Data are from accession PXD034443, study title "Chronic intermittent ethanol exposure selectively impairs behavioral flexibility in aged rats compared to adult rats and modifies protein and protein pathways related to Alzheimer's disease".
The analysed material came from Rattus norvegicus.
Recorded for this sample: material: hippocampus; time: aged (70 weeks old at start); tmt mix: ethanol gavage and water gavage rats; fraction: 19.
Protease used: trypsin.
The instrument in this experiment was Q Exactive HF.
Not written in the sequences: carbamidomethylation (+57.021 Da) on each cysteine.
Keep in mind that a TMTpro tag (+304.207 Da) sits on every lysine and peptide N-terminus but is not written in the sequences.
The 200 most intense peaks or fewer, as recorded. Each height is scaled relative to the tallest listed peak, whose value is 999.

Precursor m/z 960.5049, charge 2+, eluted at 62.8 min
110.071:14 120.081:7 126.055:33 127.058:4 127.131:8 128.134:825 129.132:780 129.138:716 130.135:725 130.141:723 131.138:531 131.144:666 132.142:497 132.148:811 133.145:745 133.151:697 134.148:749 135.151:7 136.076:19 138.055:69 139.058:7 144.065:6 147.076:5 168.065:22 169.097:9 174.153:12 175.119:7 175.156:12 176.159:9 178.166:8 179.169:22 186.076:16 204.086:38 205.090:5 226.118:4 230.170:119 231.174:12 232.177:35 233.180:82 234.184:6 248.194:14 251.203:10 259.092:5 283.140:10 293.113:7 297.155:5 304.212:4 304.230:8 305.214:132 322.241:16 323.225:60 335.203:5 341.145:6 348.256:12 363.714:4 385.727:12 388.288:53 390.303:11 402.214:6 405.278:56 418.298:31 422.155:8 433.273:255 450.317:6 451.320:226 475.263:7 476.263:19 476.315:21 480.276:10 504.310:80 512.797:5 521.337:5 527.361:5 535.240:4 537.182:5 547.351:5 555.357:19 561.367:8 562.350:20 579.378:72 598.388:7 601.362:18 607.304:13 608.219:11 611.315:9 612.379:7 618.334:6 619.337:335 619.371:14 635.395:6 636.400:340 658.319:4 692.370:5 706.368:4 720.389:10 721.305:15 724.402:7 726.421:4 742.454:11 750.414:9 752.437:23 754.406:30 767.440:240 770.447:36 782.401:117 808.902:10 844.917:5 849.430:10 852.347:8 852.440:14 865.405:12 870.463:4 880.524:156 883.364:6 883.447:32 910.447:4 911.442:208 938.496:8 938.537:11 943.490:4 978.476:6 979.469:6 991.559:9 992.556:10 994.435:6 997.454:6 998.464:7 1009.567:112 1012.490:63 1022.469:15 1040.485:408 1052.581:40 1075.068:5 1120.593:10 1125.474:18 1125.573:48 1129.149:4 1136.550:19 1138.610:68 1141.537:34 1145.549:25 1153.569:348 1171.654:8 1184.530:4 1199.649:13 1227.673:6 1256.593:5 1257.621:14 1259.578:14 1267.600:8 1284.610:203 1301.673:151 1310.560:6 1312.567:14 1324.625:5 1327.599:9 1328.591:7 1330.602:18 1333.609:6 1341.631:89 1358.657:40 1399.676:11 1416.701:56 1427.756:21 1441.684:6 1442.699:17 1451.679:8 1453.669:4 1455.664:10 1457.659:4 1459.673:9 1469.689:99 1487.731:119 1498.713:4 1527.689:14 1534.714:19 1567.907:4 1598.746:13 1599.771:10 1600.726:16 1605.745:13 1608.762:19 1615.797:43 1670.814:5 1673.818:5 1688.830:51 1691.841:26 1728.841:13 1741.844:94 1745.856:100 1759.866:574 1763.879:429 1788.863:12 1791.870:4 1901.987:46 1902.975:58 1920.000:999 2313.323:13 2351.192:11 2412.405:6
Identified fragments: 451.320: y1+ +K, 579.378: y2+ +Q, 636.400: y3+ +G, 767.440: y4+ +M, 880.524: y5+ +L, 1009.567: y6+ +E, 1138.610: y7+ +E, 1301.673: y8+ +Y, 1416.701: y9+ +D, 1487.731: y10+ +A, 433.273: b1+ +Q, 504.310: b2+ +A, 619.337: b3+ +D, 782.401: b4+ +Y, 911.442: b5+ +E, 1040.485: b6+ +E, 1153.569: b7+ +L, 1284.610: b8+ +M, 1341.631: b9+ +G, 1469.689: b10+ +Q, 561.367: y2-H2O+, 562.350: y2-NH3+, 619.371: y3-NH3+, 750.414: y4-NH3+, 991.559: y6-H2O+, 1120.593: y7-H2O+, 1399.676: y9-NH3+, 1022.469: b6-H2O+, 1136.550: b7-NH3+, 1451.679: b10-H2O+, 405.278: a1+, 476.315: a2+, 754.406: a4+, 883.447: a5+, 1012.490: a6+, 1125.573: a7+, 1920.000: precursor+, 259.092: internal EE, 293.113: internal YE, 422.155: internal YEE, 535.240: internal YEEL, 537.182: internal DYEE, 136.076: immonium Y, 305.214: whole tag, 127.131: reporter, 128.134: reporter, 129.132: reporter, 129.138: reporter, 130.135: reporter, 130.141: reporter, 131.138: reporter, 131.144: reporter, 132.142: reporter, 132.148: reporter, 133.145: reporter, 133.151: reporter, 134.148: reporter, 135.151: reporter, 992.556: y6-H2O+ iso1
Call: QADYEELMGQK, probability 99%
Chemical formula: C71[13C]14H136N16[15N]4O27S | Calculated monoisotopic mass: 1918.9956 Da | Precursor mass error: -0.2 ppm | Matched intensity: 81% | Bonds covered: 10 of 10 | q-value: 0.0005 | Source protein: GRIP1-associated protein 1 (Gripap1, Q9JHZ4) | Residues: 370-380 | Precursor neutral mass: 1918.995 Da